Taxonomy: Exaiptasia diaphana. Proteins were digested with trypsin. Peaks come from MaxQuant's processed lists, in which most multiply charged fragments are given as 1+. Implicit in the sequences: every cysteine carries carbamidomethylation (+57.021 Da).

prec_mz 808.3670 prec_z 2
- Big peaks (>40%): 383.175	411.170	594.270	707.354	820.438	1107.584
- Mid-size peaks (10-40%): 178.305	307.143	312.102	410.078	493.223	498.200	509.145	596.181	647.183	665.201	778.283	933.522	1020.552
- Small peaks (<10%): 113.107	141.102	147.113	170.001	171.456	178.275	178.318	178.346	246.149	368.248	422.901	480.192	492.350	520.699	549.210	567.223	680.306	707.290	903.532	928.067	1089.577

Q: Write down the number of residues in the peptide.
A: 13 amino acid residues.

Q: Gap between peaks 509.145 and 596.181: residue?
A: That is a gap of 87.036, so it matches serine (S) (residue mass 87.032).

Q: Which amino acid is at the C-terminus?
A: Lysine, i.e. K.

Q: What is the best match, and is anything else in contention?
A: (-17.03)-QMS(+79.97)VSSLILTWCK
Estimated probability: 99%

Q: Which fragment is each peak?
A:
1107.58 → y9
707.35 → y5
411.17 → b4-H3PO4
594.27 → y4
820.44 → y6
307.14 → y2
493.22 → y3
1020.55 → y8
498.20 → b5-H3PO4
778.28 → b7-H2O
596.18 → b5
509.15 → b4
933.52 → y7
410.08 → b3
665.20 → b6-H2O
312.10 → b3-H3PO4
147.11 → y1
1089.58 → y9-H2O

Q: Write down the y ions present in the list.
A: y1, y2, y3, y4, y5, y6, y7, y8 and y9.

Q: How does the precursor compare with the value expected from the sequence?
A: The error is +0.5 ppm, given a calculated m/z of 808.3666.

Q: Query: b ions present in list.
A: b3, b4 and b5.

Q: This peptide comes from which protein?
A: Calponin-homology (CH) domain-containing protein (A0A913WSB9), residues 458 to 470; it is shared, with other genes numbering 1.